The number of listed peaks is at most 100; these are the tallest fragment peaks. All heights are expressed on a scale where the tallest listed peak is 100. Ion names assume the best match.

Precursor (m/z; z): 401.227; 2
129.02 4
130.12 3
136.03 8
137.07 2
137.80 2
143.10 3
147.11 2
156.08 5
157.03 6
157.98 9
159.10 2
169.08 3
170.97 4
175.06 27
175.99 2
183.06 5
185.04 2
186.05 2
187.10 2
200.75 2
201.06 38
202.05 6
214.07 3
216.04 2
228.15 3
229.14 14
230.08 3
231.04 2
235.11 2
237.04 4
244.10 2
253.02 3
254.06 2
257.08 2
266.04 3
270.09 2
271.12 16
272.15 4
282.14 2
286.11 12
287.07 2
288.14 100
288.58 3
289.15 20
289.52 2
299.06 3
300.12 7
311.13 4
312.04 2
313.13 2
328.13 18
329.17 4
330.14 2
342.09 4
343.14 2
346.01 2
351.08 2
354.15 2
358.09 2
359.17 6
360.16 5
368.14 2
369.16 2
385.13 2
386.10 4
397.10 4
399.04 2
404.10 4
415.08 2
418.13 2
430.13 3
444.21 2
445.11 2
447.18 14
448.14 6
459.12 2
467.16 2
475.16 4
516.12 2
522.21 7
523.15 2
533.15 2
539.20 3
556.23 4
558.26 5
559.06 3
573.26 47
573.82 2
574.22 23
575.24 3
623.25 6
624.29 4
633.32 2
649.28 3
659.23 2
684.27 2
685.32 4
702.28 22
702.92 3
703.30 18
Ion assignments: 288.14 = y2 | 573.26 = y5 | 201.06 = a2 | 175.06 = y1 | 702.28 = y6 | 271.12 = y2-NH3 | 229.14 = b2 | 286.11 = b3 | 157.98 = y1-NH3 | 157.03 = y1-H2O | 685.32 = y6-NH3 | 556.23 = y5-NH3
Possible peptides:
#1 VEGIDLR | 0.99
Theoretical neutral mass: 800.4392 Da
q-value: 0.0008
Source protein: Chaperone protein DnaK (dnaK, Q116E2)
Residues: 241-247
Protein's organism: Trichodesmium erythraeum
Stretches of unproven order: I4-D5

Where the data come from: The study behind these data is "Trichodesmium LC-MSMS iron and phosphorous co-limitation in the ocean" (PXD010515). organism=Trichodesmium erythraeum IMS101. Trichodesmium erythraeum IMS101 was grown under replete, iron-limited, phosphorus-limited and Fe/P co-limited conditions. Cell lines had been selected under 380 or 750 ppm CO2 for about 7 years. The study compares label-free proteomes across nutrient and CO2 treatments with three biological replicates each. Experimental condition: strain: IMS101. Proteolytic enzyme: trypsin. Instrument of acquisition: Orbitrap Fusion. Fragment masses are of low resolution, good to about 0.5 m/z.